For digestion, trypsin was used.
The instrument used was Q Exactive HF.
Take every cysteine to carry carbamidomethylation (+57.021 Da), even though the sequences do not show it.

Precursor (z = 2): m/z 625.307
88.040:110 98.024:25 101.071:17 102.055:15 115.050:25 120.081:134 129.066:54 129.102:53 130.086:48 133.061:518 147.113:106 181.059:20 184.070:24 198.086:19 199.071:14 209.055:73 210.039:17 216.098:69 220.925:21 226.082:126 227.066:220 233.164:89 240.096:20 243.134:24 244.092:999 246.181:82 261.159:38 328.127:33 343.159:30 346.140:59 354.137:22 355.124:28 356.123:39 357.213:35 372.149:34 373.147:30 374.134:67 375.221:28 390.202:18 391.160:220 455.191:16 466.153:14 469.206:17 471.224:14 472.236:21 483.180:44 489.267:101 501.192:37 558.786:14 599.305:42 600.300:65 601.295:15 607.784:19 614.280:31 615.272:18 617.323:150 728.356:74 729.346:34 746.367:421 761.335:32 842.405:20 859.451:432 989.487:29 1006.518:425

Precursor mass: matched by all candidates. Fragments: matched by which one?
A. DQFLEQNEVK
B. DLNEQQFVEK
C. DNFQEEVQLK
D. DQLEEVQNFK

Answer: A (DQFLEQNEVK). Count of matched b and y ions: 10 for A, 3 for B, 1 for C and 5 for D.

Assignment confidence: almost certain, 99%
Annotated peaks: 147.113 (y1 +K) | 246.181 (y2 +V) | 375.221 (y3 +E) | 489.267 (y4 +N) | 617.323 (y5 +Q) | 746.367 (y6 +E) | 859.451 (y7 +L) | 1006.518 (y8 +F) | 244.092 (b2 +DQ) | 391.160 (b3 +F) | 129.102 (y1-H2O) | 130.086 (y1-NH3) | 357.213 (y3-H2O) | 472.236 (y4-NH3) | 600.300 (y5-NH3) | 728.356 (y6-H2O) | 729.346 (y6-NH3) | 989.487 (y8-NH3) | 558.786 (y9-H2O²⁺) | 226.082 (b2-H2O) | 227.066 (b2-NH3) | 373.147 (b3-H2O) | 374.134 (b3-NH3) | 615.272 (b5-H2O) | 88.040 (a1) | 216.098 (a2) | 233.164 (int(FL-CO)) | 243.134 (int(LE)) | 261.159 (int(FL)) | 343.159 (int(NEV)) | 354.137 (int(EQN-H2O)) | 372.149 (int(EQN)) | 390.202 (int(FLE)) | 501.192 (int(EQNE)) | 101.071 (immonium Q) | 102.055 (immonium E) | 120.081 (immonium F)